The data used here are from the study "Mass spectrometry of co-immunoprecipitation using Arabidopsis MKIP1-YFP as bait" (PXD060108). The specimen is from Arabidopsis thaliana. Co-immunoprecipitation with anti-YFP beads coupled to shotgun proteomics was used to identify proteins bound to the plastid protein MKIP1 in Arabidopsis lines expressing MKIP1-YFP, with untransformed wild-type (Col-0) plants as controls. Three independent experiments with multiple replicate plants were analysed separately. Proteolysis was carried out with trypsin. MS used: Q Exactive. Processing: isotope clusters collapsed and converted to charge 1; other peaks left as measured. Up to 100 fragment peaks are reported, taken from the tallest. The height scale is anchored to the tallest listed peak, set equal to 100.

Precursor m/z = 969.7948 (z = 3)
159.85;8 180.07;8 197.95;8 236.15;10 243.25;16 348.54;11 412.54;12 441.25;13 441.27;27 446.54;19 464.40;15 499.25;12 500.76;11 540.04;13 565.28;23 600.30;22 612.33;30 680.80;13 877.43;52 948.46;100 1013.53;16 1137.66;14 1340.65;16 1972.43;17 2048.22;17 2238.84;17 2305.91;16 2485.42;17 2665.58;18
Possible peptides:
1. TPQTALSSQVDAVSSEADTAASLQSDAEK, 60%
2. another sequence or form, 40%
Peak identities:
  499.25 b5
  612.33 b6
  877.43 y8
  948.46 y9
  1013.53 b10